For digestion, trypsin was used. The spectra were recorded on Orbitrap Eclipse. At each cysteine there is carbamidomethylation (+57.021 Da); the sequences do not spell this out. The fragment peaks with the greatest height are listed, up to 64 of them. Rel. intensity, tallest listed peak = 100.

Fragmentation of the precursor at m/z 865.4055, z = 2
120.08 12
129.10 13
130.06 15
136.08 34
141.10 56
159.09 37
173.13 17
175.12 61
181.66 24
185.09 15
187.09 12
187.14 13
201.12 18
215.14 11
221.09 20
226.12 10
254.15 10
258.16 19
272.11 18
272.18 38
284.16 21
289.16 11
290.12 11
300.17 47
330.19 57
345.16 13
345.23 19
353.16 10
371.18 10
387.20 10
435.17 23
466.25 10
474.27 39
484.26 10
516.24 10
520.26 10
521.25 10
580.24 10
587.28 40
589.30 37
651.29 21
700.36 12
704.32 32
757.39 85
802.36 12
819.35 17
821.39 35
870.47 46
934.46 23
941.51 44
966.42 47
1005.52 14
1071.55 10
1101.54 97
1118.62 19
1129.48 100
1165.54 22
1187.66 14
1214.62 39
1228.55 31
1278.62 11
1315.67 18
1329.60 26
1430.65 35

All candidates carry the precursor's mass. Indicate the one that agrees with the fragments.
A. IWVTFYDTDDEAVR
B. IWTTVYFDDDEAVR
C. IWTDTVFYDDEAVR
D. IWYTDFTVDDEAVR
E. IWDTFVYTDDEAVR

IWTTVYFDDDEAVR, choice B. Per candidate, the matched b and y ions number 7 for A, 12 for B, 9 for C, 7 for D and 8 for E.

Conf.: 0.99
Identified fragments:
- immonium F, 120.08
- immonium Y, 136.08
- immonium W, 159.09
- y1, 175.12
- a2, 272.18
- b2, 300.17
- y3, 345.23
- y4, 474.27
- b4-H2O, 484.26
- y5, 589.30
- y6, 704.32
- y7, 819.35
- y8, 966.42
- y9, 1129.48
- y10, 1228.55
- y11, 1329.60
- y12, 1430.65
Likely interfering peptide: YGMTLCALGIAEEM(+15.99)R [z=2] - b2 221.09, y4 580.24, y7 821.39, y8 934.46, y10 1165.54, y11 1278.62